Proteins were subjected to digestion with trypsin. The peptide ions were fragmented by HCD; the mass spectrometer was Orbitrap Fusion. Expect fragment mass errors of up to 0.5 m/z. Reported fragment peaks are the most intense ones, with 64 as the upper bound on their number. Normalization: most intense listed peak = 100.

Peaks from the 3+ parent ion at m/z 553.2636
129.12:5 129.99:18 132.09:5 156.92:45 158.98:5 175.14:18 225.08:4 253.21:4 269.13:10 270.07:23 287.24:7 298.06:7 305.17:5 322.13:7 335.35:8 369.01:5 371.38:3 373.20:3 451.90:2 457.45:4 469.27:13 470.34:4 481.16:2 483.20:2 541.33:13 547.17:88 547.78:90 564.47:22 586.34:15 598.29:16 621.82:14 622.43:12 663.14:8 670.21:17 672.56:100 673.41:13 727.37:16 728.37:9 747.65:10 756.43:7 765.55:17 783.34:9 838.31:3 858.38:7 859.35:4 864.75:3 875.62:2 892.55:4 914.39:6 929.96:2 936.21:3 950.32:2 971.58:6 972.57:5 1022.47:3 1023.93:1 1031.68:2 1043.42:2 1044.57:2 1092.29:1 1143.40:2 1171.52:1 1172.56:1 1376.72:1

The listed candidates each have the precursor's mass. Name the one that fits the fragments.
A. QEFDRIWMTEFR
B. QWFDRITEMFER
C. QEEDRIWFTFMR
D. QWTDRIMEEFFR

Option: D; peptide: QWTDRIMEEFFR. Matching the b and y ions to the spectrum gives 3 for A, 4 for B, 2 for C and 11 for D.

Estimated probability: 99%
Peaks accounted for: 672.56 (y10++), 547.17 (p-H2O+++), 564.47 (y8++), 175.14 (y1), 765.55 (y11++), 670.21 (b5-NH3), 598.29 (y4), 727.37 (y5), 586.34 (b9-H2O++), 621.82 (y9++), 469.27 (y3), 783.34 (b6-NH3), 728.37 (y5 iso1), 335.35 (b5-H2O++), 858.38 (y6), 287.24 (a2), 298.06 (b2-NH3), 322.13 (y2), 756.43 (y11-H2O++), 971.58 (y7), 914.39 (b7-NH3), 305.17 (y2-NH3), 158.98 (immonium W), 972.57 (y7 iso1), 859.35 (y6 iso1), 470.34 (y3 iso1)